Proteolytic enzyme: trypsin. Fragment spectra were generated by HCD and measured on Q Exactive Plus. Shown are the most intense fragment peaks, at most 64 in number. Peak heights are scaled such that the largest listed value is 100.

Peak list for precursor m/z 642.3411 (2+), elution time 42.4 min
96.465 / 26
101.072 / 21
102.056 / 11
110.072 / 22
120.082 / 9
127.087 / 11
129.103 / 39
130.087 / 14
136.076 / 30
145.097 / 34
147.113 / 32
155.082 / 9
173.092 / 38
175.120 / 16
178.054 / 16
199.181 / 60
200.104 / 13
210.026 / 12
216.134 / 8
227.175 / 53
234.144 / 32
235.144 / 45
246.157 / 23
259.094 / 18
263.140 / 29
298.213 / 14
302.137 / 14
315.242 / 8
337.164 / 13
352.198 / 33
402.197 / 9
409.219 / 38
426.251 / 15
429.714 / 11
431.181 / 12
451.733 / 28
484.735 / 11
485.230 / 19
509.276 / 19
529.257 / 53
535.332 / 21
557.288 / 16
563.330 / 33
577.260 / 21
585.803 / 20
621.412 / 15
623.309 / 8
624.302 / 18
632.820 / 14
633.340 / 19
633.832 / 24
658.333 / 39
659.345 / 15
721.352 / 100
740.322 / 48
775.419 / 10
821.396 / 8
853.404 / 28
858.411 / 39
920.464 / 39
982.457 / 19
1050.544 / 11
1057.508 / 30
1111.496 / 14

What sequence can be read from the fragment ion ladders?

The 2+ precursor at m/z 642.3411 corresponds to a neutral mass of 1282.668 Da.

y series, reading in from the C-terminus, initial value water plus a proton (19.018):
y1 147.113: +128.095 = K
y2 234.144: +87.031 = S
y4 509.276: +275.132 = maybe F + Q, or K + M(+15.99); order not shown
y5 624.302: +115.026 = D
y6 721.352: +97.050 = P
y7 858.411: +137.059 = H
y9 1057.508: +199.097 = maybe A + Q; order not shown
Going from the last y ion to the whole peptide (MH+): 226.17 = tentatively L/I + L/I

b-ion series, N-terminus onward, starting at 1.007 (a proton):
b2 227.175: +226.168 = tentatively L/I + L/I
b3 298.213: +71.038 = A
b5 563.330: +265.117 = maybe H + Q; order not shown
b7 775.419: +212.089 = maybe D + P; order not shown
b9 1050.544: +275.125 = maybe F + Q, or K + M(+15.99); order not shown
Gap from the last b ion to MH+ - H2O: 215.12 = maybe K + S; order not shown

The complement of y 858.411 lies 128.06 from b 298.213: Q

Partial sequence: [226.168 Da]AQHPD[275.125 Da]SK.

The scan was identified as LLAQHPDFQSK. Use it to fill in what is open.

226.168 Da is LL, whose residues add up to 226.168.
275.125 Da is FQ, whose residues add up to 275.127.
Its calculated mass is 1282.667 Da, and the precursor gives 1282.668.

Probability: 99%
Peak identities: 101.072 is imm. Q, 110.072 is imm. H, 120.082 is imm. F, 129.103 is y1-H2O, 130.087 is y1-NH3, 147.113 is y1, 199.181 is a2, 200.104 is int. AQ, 216.134 is y2-H2O, 227.175 is b2, 234.144 is y2, 298.213 is b3, 337.164 is int. AQH, 429.714 is y7++, 484.735 is y8-H2O++, 485.230 is y8-NH3++, 509.276 is y4, 529.257 is y9++, 535.332 is a5, 563.330 is b5, 585.803 is y10++, 624.302 is y5, 633.340 is prec-H2O++, 633.832 is prec-NH3++, 721.352 is y6, 775.419 is b7, 858.411 is y7, 1050.544 is b9, 1057.508 is y9
Looks chimeric with: TAEELYESDAR, charge 2, m/z 642.29; its peaks: 173.092 is b2, 175.120 is y1, 246.157 is y2, 302.137 is b3, 431.181 is b4, 577.260 is y5, 740.322 is y6, 853.404 is y7, 1111.496 is y9